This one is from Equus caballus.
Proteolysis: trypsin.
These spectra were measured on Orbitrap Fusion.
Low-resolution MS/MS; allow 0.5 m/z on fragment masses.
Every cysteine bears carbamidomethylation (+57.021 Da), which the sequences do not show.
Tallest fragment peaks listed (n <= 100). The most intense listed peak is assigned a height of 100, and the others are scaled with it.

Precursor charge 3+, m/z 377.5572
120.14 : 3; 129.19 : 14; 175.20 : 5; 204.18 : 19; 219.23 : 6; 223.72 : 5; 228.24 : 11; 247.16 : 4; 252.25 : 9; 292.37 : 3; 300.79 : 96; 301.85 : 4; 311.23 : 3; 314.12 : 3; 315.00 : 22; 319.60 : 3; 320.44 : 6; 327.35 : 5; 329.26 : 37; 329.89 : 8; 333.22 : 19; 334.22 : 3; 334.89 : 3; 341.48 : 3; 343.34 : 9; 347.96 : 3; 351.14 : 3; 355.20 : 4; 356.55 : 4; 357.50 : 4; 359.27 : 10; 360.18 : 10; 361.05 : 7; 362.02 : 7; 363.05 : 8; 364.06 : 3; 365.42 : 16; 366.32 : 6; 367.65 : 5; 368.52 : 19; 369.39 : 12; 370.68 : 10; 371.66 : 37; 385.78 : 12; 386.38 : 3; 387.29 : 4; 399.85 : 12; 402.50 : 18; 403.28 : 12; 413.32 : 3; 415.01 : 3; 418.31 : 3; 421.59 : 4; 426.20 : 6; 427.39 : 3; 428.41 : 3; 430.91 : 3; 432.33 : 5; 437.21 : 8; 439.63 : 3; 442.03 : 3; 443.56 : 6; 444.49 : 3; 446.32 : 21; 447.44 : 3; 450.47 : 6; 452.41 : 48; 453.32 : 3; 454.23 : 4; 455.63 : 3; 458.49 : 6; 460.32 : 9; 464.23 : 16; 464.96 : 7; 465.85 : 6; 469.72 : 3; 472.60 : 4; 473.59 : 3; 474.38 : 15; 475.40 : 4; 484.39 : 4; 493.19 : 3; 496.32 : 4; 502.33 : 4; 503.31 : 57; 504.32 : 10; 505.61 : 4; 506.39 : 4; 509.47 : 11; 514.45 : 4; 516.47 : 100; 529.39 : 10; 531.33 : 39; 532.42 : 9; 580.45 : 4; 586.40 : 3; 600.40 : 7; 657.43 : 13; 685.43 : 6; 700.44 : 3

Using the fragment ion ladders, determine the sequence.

The uncharged mass of the precursor at m/z 377.5572 (3+) is 1129.650 Da.

y ions, from the C-terminus, starting at water plus a proton (19.018):
y2 204.18: +185.16 = tentatively A + N, or G + K/Q, order unknown
y3 333.22: +129.04 = E
y4 446.32: +113.10 = L/I
y5 503.31: +56.99 = G
y6 600.40: +97.09 = P
y7 657.43: +57.03 = G
Going from the last y ion to the whole peptide (MH+): 473.23 = an open gap

The b ladder begins at 1.007 (a proton) and is read from the N-terminus:
b2 228.24: +227.23 = tentatively A + R, or K/Q + V, or L/I + N, order unknown
b3 327.35: +99.11 = V
b4 474.38: +147.03 = F
b5 531.33: +56.95 = G
b7 685.43: +154.10 = tentatively G + P, order unknown

Combined: <227.23>VFGPGLE<185.16>. These steps give only the mass of each gap. L is written for L/I.

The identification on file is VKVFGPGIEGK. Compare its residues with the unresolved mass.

227.23: VK, 227.163 by calculation
185.16: GK, 185.116 by calculation
Calculated mass 1129.650 Da; observed 1129.650 Da.

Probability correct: 99%
Fragment annotation: y10^2 516.47 | y6^2 300.79 | y5 503.31 | y9^2 452.41 | b5 531.33 | y7^2 329.26 | parent-H2O^3 371.66 | b6^2 315.00 | y4 446.32 | y3 333.22 | y2 204.18 | b9^2 464.23 | b4 474.38 | y1-H2O 129.19 | y7 657.43 | b8^2 399.85 | b2 228.24 | y5+i 504.32 | b7^2 343.34 | y5^2 252.25 | b5+i 532.42 | y6 600.40 | b7 685.43 | b3 327.35 | b4+i 475.40 | immonium F 120.14 | y4+i 447.44